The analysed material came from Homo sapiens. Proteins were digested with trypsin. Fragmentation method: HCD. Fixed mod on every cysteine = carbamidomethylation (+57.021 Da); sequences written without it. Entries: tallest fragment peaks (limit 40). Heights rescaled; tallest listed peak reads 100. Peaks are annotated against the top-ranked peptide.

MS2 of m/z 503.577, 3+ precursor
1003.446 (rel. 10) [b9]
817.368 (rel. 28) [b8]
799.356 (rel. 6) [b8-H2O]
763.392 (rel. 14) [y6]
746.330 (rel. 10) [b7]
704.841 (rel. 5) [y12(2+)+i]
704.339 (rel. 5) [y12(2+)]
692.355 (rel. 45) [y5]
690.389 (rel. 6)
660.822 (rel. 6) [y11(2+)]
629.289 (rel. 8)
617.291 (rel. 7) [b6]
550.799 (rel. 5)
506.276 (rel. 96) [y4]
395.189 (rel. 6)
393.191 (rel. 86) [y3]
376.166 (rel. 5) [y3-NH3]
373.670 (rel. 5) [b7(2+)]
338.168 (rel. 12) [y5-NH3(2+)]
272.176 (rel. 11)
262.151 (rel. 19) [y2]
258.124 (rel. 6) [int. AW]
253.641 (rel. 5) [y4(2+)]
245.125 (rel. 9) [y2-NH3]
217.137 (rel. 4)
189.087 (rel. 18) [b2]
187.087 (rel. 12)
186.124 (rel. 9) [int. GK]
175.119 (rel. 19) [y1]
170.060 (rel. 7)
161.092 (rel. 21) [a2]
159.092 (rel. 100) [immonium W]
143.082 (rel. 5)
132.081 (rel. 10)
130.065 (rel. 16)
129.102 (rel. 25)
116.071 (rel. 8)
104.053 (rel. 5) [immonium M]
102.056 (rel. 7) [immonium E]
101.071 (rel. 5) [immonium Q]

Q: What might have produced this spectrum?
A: TSGKQDEAWIMSR
Match confidence: near certain, 99%